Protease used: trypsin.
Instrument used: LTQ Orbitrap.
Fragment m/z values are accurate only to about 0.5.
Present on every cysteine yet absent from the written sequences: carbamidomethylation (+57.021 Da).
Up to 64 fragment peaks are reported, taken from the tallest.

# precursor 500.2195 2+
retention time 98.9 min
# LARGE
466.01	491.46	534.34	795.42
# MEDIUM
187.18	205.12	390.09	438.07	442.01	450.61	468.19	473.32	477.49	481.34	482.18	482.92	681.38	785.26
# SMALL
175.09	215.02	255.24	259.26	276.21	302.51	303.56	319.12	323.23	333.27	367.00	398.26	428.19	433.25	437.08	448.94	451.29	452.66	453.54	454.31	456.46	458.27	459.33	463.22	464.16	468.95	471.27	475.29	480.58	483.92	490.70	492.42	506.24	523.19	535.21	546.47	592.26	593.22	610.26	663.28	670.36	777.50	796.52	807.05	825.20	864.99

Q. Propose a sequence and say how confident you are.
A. GM[+15.9949]NFGSGGTR (99%)

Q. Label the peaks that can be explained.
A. 175.09 [y1], 187.18 [b2-H2O], 205.12 [b2], 276.21 [y2], 319.12 [b3], 333.27 [y3], 398.26 [y8 2+], 459.33 [y5-H2O], 491.46 [prec-H2O 2+], 506.24 [b5-NH3], 523.19 [b5], 534.34 [y6], 535.21 [y6 M+1], 592.26 [b6-H2O], 593.22 [b6-NH3], 610.26 [b6], 663.28 [y7-H2O], 681.38 [y7], 777.50 [y8-H2O], 795.42 [y8], 796.52 [y8 M+1]

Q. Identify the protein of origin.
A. Uncharacterized protein (TNCV_844401, A0A8X7BKM8), residues 119 to 128.

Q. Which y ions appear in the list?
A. y1, y2, y3, y6, y7 and y8.

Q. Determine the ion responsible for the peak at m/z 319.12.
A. The m/z 319.12 peak is b3, meaning the first 3 residues (GMN), charge 1+.

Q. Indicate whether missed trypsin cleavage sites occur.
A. Count: 0.